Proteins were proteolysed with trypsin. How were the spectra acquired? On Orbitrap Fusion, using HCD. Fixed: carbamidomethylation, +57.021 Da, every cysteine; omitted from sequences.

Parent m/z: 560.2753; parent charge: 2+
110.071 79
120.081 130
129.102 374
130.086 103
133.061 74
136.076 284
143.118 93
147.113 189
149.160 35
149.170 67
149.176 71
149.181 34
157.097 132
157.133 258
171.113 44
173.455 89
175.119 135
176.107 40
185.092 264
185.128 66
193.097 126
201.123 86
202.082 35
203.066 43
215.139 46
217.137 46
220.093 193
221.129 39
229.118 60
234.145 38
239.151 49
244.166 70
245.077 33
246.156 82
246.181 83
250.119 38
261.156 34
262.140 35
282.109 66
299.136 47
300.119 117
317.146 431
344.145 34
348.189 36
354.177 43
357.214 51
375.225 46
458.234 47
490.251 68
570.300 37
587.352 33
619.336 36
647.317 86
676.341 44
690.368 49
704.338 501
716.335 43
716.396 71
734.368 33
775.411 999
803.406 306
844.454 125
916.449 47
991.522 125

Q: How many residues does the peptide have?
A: Its length is 10 residues.

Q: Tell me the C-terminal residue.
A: Asparagine (N).

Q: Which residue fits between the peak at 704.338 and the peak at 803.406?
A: Delta = 99.068; match: valine (V) (residue mass 99.068).

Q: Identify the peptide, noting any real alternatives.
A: {"VRDFEGVPSN": "99%"}

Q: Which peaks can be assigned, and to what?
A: 775.411 [a7], 704.338 [b6], 317.146 [y3], 803.406 [b7], 220.093 [y2], 120.081 [immonium F], 300.119 [y3-NH3], 647.317 [b5], 133.061 [y1], 239.151 [b2-NH3], 299.136 [y3-H2O], 676.341 [a6], 203.066 [y2-NH3], 354.177 [b3-NH3], 202.082 [y2-H2O]

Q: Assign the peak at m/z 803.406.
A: m/z 803.406 is labelled b7, which refers to the first 7 residues (VRDFEGV), charge 1+.

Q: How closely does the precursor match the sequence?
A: theoretical_mz=560.2751; error=+0.4 ppm.

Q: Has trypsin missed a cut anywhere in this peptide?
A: 1 found, after R2.